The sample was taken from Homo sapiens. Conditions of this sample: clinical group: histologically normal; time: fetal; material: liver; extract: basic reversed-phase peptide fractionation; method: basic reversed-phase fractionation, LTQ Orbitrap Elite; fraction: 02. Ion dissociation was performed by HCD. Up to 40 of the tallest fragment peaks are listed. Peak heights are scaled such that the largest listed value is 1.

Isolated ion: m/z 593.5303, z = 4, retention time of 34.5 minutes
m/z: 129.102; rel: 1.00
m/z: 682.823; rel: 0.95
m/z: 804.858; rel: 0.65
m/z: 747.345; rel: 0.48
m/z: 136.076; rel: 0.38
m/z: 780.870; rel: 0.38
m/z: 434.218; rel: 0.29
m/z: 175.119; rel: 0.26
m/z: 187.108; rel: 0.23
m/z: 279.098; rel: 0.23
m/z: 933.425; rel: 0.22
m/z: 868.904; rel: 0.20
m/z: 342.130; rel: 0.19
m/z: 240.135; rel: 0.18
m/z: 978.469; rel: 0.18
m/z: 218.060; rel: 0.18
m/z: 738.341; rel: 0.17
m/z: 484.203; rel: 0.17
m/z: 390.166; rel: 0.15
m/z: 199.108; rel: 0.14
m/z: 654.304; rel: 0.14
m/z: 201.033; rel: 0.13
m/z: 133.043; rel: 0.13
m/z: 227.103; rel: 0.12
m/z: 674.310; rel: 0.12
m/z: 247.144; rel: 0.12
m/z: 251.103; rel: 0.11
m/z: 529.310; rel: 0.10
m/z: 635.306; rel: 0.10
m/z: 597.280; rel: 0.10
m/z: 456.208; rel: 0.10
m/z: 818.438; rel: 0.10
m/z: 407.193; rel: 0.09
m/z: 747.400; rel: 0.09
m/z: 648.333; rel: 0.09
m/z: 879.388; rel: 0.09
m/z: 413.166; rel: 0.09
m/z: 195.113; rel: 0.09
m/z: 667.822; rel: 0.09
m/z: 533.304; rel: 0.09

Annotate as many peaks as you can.
m/z 133.043: imm C(cam)
m/z 136.076: imm Y
m/z 175.119: y1
m/z 199.108: int. EP-CO
m/z 227.103: int. EP
m/z 251.103: int. YD-CO
m/z 279.098: int. YD
m/z 342.130: int. DEP
m/z 390.166: b3-NH3
m/z 407.193: b3
m/z 434.218: y3
m/z 597.280: y4
m/z 635.306: b5
m/z 654.304: y5
m/z 674.310: y11-NH3(2+)
m/z 682.823: y11(2+)
m/z 738.341: y12-H2O(2+)
m/z 747.345: y12(2+)
m/z 804.858: y13(2+)
m/z 868.904: y14(2+)
m/z 933.425: y15(2+)

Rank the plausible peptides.
KYDVEKDEPVRDENGYC(+57.02)VR
How sure: 99%
Runners-up: none